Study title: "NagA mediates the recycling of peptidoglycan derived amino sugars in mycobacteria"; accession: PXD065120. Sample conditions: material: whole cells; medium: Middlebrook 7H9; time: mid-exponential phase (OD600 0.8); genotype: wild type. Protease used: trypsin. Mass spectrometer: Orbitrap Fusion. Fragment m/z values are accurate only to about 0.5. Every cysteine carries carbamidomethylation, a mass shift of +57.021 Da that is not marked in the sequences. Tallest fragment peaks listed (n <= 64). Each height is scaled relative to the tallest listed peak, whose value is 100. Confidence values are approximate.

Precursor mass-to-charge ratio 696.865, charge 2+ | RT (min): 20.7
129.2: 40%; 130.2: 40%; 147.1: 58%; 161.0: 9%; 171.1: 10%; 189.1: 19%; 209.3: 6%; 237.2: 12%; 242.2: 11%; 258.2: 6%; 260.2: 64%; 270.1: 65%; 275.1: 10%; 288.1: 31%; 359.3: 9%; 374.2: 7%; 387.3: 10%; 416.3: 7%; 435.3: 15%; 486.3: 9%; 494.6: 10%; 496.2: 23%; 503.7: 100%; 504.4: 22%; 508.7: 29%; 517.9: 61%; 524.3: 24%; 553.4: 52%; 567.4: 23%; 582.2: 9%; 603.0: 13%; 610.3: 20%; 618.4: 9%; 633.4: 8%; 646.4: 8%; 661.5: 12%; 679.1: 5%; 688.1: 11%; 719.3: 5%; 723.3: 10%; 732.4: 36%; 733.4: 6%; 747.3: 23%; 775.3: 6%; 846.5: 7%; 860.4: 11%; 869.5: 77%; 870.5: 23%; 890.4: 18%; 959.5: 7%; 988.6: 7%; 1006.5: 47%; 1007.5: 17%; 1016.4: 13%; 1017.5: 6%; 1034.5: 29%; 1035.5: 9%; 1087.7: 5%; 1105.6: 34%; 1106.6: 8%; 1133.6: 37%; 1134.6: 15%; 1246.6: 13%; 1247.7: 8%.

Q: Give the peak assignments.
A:
y1: 147.1
y3: 359.3
y4: 416.3
y6: 618.4
y7: 732.4
y8: 869.5
y8^2: 435.3
y9: 1006.5
y9^2: 503.7
y10: 1105.6
y10^2: 553.4
y11^2: 603.0
y12^2: 646.4
b2: 189.1
b3: 288.1
b4: 387.3
b5: 524.3
b6: 661.5
b7: 775.3
b8: 890.4
b10: 1034.5
b10^2: 517.9
b11: 1133.6
b11^2: 567.4
b12: 1246.6
y1-H2O: 129.2
y2-H2O: 242.2
y5-NH3: 486.3
y9-H2O: 988.6
y10-H2O: 1087.7
b2-H2O: 171.1
b3-H2O: 270.1
b9-H2O: 959.5
b10-H2O: 1016.4
a2: 161.0
a5: 496.2
a6: 633.4
y2 or a3: 260.2
prec-H2O^2: 688.1
y7 M+1: 733.4
y8 M+1: 870.5
y9 M+1: 1007.5
b10 M+1: 1035.5
y10 M+1: 1106.6
b11 M+1: 1134.6
b12 M+1: 1247.7

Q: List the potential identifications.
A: TSVVHHNDSGVLK - near certain

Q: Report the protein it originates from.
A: Anthranilate synthase component II trpG (trpG, I7FCA3), residues 111 to 123.

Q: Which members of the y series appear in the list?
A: y1, y3, y4, y6, y7, y8, y9, y10, y11 and y12.

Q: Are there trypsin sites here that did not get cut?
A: It has none.